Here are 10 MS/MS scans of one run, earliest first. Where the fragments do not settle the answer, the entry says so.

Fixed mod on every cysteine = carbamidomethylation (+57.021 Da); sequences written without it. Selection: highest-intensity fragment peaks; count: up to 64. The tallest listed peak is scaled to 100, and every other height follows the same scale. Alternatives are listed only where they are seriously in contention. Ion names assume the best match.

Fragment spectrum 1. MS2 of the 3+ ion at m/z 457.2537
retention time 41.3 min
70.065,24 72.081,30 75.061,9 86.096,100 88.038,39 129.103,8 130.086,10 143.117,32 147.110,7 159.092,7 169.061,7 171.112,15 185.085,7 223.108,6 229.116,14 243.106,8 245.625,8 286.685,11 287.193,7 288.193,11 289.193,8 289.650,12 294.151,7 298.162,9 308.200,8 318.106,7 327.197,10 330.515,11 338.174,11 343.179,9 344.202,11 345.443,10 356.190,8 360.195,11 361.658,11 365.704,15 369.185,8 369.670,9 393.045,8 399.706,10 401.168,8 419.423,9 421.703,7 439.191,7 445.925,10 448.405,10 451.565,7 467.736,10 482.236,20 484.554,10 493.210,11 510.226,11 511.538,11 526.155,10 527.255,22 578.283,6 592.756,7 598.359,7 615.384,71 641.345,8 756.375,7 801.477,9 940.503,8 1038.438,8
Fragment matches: P immonium (70.065), V immonium (72.081), L/I immonium (86.096), D immonium (88.038), y1-NH3 (130.086), a2 (143.117), y1 (147.110), b2 (171.112), LD internal (229.116), NAG internal (243.106), y5^2+ (308.200), b4 (356.190), y6^2+ (365.704), b6-NH3 (510.226), b6 (527.255), y5-NH3 (598.359), y5 (615.384), y8-NH3 (940.503)
Proposed peptide: VANAGNLDPSK(carb)IK 40%
Neutral mass: 1368.739 Da

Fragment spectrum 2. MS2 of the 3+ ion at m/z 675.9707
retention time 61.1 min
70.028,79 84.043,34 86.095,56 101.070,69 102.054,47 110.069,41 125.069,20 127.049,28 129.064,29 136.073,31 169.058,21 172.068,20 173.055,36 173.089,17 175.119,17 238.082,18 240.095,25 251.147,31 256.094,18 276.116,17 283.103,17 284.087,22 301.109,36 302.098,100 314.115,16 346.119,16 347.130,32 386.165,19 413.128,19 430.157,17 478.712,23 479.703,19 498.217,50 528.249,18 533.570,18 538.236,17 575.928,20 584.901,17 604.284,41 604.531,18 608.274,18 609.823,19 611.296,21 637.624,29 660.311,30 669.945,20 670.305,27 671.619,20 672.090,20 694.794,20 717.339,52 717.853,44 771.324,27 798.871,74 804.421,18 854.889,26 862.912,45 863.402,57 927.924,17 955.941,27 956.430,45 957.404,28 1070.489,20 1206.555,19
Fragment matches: E-H2O immonium (84.043), L/I immonium (86.095), Q immonium (101.070), E immonium (102.054), H immonium (110.069), Y immonium (136.073), b2 (173.055), y1 (175.119), b3-H2O (284.087), b3 (302.098), GQC internal (346.119), y5^2+ (386.165), b4-NH3 (413.128), b4 (430.157), y7^2+ (478.712), y3 (498.217), y4 (611.296), y15^3+ (637.624), y10^2+ (660.311), precursor-NH3^3+ (670.305), y11^2+ (717.339), y5 (771.324), y12^2+ (798.871), y13^2+ (862.912), y15^2+ (955.941), b8 (957.404), b9 (1070.489), y9 (1206.555)
Proposed peptide: N(deam)GEQYNLHIGQCIYCR 95%
Mods: deamidation on N1
Error: +3.4 ppm
Neutral mass: 2024.890 Da
Residues the ladder does not order: G10-Q11, Y14-C15

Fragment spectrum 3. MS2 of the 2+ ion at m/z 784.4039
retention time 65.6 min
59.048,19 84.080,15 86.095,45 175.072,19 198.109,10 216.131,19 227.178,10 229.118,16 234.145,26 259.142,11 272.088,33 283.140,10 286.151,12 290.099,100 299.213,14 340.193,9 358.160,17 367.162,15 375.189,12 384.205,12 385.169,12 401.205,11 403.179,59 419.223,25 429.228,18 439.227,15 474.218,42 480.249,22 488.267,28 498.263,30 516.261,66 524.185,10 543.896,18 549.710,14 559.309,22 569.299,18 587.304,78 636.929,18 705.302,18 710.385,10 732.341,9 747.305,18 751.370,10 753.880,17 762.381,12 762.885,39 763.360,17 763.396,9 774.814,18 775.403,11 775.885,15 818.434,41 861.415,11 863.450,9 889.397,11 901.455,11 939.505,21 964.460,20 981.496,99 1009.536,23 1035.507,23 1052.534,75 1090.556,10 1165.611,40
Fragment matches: K-NH3 immonium (84.080), L/I immonium (86.095), b2 (175.072), y2-H2O (216.131), DL internal (229.118), y2 (234.145), b3-H2O (272.088), K(carb)N internal (286.151), b3 (290.099), a4 (375.189), b4-H2O (385.169), y7-NH3^2+ (401.205), b4 (403.179), y4 (419.223), a5 (488.267), b5-H2O (498.263), b5 (516.261), a6 (559.309), b6-H2O (569.299), b6 (587.304), precursor-H2O^2+ (775.403), precursor-NH3^2+ (775.885), y7 (818.434), y8-NH3 (964.460), y8 (981.496), y9-NH3 (1035.507), y9 (1052.534), y10 (1165.611)
Proposed peptide: SSDLLAYDLK(carb)NASK 90%
Mods: carbamylation on K10
Error: +2.7 ppm
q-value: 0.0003
Neutral mass: 1566.793 Da
Residues the ladder does not order: D8-K10, N11-A12, S13-K14

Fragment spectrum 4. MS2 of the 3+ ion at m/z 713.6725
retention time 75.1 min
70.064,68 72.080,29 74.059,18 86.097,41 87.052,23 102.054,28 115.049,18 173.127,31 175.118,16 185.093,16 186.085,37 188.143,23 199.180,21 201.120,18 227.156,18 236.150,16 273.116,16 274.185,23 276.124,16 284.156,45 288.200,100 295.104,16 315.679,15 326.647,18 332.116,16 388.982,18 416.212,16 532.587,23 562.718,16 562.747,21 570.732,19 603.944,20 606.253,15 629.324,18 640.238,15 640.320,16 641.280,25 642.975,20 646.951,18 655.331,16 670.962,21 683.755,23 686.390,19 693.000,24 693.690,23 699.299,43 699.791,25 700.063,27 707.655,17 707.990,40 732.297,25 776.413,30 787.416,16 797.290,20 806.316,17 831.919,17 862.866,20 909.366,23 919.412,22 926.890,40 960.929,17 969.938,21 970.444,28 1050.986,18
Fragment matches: P immonium (70.064), V immonium (72.080), T immonium (74.059), L/I immonium (86.097), E immonium (102.054), a2 (173.127), y1 (175.118), b2 (201.120), b3-H2O (284.156), y2 (288.200), y5 (629.324), precursor-H2O^3+ (707.655), precursor-NH3^3+ (707.990), y14^2+ (806.316), y15^2+ (862.866), y16^2+ (919.412), y17-H2O^2+ (960.929), y17^2+ (969.938), y17^2+ iso1 (970.444)
Proposed peptide: VTTILEENDAASDLPEDLR with a potassium ion in place of a proton (+37.956 Da) (unlocalised) 35%
Neutral mass: 2137.996 Da

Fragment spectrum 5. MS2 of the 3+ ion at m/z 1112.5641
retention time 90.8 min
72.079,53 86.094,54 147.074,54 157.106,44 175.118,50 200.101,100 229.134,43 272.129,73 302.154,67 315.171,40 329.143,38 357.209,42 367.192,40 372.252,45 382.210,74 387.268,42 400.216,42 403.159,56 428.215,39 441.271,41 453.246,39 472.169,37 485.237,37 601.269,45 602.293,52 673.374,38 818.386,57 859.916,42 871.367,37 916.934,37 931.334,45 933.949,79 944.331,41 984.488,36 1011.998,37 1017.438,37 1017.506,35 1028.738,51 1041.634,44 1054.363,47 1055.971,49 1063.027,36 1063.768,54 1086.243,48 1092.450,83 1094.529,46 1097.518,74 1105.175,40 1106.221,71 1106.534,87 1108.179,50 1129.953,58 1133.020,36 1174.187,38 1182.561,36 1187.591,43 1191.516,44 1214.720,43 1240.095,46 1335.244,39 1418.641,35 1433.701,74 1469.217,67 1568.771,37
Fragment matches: V immonium (72.079), L/I immonium (86.094), y1 (175.118), b20^2+ (1063.027), precursor-H2O^3+ (1106.221), b27-H2O^2+ (1433.701), y28^2+ (1568.771)
Proposed peptide: VVDVGGYDERGLLGLAFHPEFGDNGRLYLR selected as M+1 20%; alternatively AQSLASGELDIVDGLGAQSSVQVENASNADLVR + a sodium ion in place of a proton (+21.982 Da) (site open) 10%
The evidence is split between these peptides.
Neutral mass: 3334.670 Da (M+1 peak)

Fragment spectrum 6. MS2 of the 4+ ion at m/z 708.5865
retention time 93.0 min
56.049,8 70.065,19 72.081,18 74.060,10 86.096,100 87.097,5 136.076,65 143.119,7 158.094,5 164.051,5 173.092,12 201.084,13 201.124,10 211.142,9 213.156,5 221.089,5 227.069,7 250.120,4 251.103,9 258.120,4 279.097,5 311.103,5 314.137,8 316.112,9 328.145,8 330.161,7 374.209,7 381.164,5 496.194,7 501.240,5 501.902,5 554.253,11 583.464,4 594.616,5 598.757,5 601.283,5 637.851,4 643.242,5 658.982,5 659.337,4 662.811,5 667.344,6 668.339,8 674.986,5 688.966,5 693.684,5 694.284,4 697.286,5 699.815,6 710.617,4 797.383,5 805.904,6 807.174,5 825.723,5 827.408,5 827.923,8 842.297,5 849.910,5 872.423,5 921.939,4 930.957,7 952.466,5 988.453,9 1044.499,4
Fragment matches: none made
Proposed peptide: not identified
Neutral mass: 2830.317 Da

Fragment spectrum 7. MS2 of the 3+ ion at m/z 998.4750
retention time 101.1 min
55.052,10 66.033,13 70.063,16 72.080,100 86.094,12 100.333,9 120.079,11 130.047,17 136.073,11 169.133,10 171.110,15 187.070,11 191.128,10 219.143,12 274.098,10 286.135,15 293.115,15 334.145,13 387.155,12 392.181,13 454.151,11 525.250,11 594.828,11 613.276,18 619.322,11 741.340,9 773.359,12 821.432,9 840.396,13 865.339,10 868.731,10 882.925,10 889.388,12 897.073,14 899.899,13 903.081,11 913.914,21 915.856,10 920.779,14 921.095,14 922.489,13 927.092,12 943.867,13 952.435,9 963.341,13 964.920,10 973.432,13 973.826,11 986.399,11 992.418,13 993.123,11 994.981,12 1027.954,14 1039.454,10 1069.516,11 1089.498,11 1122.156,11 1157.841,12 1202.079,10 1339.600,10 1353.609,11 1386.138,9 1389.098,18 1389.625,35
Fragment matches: P immonium (70.063), V immonium (72.080), L/I immonium (86.094), Y immonium (136.073), b2 (293.115), b3 (392.181), QTSD(na) internal (454.151), y6 (613.276), y7 (741.340), y8 (840.396), b16^2+ (913.914), b18^2+ (1027.954), b24^2+ (1353.609)
Proposed peptide: EYVPHWLETEGVDAEAVEVVQTSDAVV, carrying a sodium ion in place of a proton (+21.982 Da) at an undetermined site 40%
Neutral mass: 2992.403 Da

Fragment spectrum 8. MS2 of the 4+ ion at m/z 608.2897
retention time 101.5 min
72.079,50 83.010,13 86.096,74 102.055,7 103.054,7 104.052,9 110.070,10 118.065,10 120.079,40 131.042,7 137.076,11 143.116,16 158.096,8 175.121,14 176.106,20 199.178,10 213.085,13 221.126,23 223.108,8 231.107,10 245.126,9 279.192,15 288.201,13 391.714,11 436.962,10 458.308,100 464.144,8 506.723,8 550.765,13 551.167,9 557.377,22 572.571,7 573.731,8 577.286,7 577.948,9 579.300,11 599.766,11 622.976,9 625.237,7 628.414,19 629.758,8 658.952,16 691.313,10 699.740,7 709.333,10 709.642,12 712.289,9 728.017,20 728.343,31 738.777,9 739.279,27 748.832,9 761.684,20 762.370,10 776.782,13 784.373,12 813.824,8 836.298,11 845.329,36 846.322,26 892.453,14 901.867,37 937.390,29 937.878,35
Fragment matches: V immonium (72.079), L/I immonium (86.096), E immonium (102.055), H immonium (110.070), F immonium (120.079), y1 (175.121), DP internal (213.085), a2 (221.126), y5^2+ (279.192), y2 (288.201), y4 (458.308), y5 (557.377), b9^2+ (573.731), y6 (628.414), y19^3+ (728.017), b12^2+ (739.279), y20^3+ (761.684), b14^2+ (845.329), b15^2+ (901.867), b16^2+ (937.390)
Proposed peptide: FTGFEHFIESEDPDLAVGLIR, carrying a calcium ion in place of two protons (+37.947 Da) at an undetermined site 90%
Neutral mass: 2429.130 Da

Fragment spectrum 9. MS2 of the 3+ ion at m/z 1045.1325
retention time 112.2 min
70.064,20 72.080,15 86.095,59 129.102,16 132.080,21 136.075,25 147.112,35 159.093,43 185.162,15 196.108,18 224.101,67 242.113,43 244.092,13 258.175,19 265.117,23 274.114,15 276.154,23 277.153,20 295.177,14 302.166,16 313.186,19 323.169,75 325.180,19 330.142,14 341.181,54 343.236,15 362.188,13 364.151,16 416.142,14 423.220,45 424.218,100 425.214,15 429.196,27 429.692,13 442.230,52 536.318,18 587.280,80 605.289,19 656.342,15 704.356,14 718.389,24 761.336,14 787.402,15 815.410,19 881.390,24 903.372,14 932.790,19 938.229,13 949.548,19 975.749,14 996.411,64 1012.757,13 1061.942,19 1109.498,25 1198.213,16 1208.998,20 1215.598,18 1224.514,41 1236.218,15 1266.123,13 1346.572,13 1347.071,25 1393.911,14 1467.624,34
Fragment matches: P immonium (70.064), V immonium (72.080), L/I immonium (86.095), y1-H2O (129.102), Y immonium (136.075), y1 (147.112), W immonium (159.093), b2-H2O (224.101), b2 (242.113), DQ internal (244.092), TY internal (265.117), y2 (276.154), YL internal (277.153), a3 (313.186), b3-H2O (323.169), b3 (341.181), YEA internal (364.151), DDQG internal (416.142), y3 (423.220), b4-H2O (424.218), EALD internal (429.196), b4 (442.230), y4 (536.318), b5-H2O (587.280), b5 (605.289), b6 (718.389), y7 (881.390), y8 (996.411), y9 (1109.498), y10 (1224.514), y22^2+ (1346.572), y22^2+ iso1 (1347.071), y12 (1467.624)
Proposed peptide: (carb)-PTVTYLNYEALDDQGWDLDDDDLFEK 90%
Mods: carbamylation on the N-terminus
Error: +1.0 ppm
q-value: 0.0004
Neutral mass: 3132.376 Da
Residues the ladder does not order: P1-T2, N7-Q14, G15-W16

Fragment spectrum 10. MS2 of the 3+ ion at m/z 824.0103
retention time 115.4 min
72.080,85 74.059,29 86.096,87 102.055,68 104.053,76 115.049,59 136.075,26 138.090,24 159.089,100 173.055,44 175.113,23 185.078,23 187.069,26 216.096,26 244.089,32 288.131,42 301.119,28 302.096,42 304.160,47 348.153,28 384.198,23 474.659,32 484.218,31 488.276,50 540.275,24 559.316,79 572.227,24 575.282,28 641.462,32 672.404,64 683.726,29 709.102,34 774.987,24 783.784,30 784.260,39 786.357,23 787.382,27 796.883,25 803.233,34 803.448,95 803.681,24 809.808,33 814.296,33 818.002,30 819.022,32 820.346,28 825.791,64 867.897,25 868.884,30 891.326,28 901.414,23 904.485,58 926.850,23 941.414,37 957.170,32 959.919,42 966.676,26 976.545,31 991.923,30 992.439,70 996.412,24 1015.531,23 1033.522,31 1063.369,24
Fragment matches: T immonium (74.059), L/I immonium (86.096), E immonium (102.055), M immonium (104.053), Y immonium (136.075), W immonium (159.089), b2 (173.055), b3 (302.096), y2 (304.160), y4 (488.276), y5 (559.316), y6 (672.404), y14^2+ (786.357), y7 (803.448), precursor-H2O^3+ (818.002), y15^2+ (867.897), y8 (904.485), y16^2+ (941.414), y17^2+ (991.923), y9-H2O (1015.531), y9 (1033.522)
Proposed peptide: GDEWTM(ox)YAAEMNETMLAALER with a sodium ion in place of a proton (+21.982 Da); the site is not settled 80%; alternatively GDEWTMYAAEM(ox)NETMLAALER with a sodium ion in place of a proton (+21.982 Da) (unlocalised) 10%
The site of the modification is ambiguous.
Neutral mass: 2469.009 Da

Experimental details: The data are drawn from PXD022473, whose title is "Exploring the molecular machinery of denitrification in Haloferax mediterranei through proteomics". The biological material was derived from Haloferax mediterranei ATCC 33500. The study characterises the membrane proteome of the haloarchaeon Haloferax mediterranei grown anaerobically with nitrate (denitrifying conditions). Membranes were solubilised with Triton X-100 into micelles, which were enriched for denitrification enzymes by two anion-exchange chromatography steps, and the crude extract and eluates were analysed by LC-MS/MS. The sample: strain: R-4 (ATCC 33500); material: membrane fraction (detergent micelles); genotype: wild type; treatment: anaerobic with 50 mM nitrate (denitrifying); time: 6 days anaerobic incubation; medium: 20% salt water with 0.5% yeast extract; extract: Triton X-100 solubilised membrane proteins; method: reversed-phase peptide LC, positive ESI QTOF, Auto MS/MS. The proteins had been digested by trypsin. Fragmentation method: CID.